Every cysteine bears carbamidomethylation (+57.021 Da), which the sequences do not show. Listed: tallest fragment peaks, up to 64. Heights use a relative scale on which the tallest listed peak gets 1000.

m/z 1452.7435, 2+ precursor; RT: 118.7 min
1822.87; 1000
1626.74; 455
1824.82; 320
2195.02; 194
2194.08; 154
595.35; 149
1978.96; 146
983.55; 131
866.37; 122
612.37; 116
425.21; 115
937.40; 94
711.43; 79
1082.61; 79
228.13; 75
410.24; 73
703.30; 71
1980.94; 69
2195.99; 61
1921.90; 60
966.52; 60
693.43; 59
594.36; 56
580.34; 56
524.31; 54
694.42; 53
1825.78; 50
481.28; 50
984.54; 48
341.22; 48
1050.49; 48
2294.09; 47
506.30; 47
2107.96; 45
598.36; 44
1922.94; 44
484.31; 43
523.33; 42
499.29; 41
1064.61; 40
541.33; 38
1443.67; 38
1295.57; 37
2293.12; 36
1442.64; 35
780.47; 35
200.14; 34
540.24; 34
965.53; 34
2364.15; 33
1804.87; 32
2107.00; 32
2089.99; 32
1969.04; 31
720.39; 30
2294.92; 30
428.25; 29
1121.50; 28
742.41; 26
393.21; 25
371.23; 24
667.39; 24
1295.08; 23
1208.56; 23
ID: QVISLAVSQGVPVPSFSSALAYYDSYR, probability 99%
Molecular formula: C133H202N32O41
Monoisotopic mass: 2903.4705 Da
Intensity explained: 71%
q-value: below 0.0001
Protein: 6-phosphogluconate dehydrogenase, decarboxylating (BATR1942_10240, A0ABN3ZBJ5)
Neutral mass: 2903.472 Da
Residues the ladder does not order: Q1-V2, P12-V13, P14-S15, F16-S17, S18-A19, S25-R27
What each peak is: a2 200.14; b2 228.13; b3 341.22; int. SLAV 371.23; b4-H2O 410.24; y3 425.21; b4 428.25; b5-H2O 523.33; b5-NH3 524.31; y4 540.24; b5 541.33; b6-H2O 594.36; b6-NH3 595.35; b6 612.37; b7-H2O 693.43; b7-NH3 694.42; y5 703.30; b7 711.43; b8-H2O 780.47; y6 866.37; y7 937.40; b10-H2O 965.53; b10-NH3 966.52; b10 983.55; y8 1050.49; b11-H2O 1064.61; b11 1082.61; y10 1208.56; y12 1442.64; y14 1626.74; y16-H2O 1804.87; y16 1822.87; y18 1978.96; y19-NH3 2089.99; y19 2107.00; y20 2194.08; y21 2293.12; y22 2364.15

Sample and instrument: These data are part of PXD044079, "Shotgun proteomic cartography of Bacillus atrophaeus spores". Sample origin: Bacillus atrophaeus ATCC 9372. Sample details: strain: ATCC 9372; material: spores; extract: SDS-PAGE single band, trypsin digest. The digest was prepared with trypsin. Which instrument? Q Exactive HF.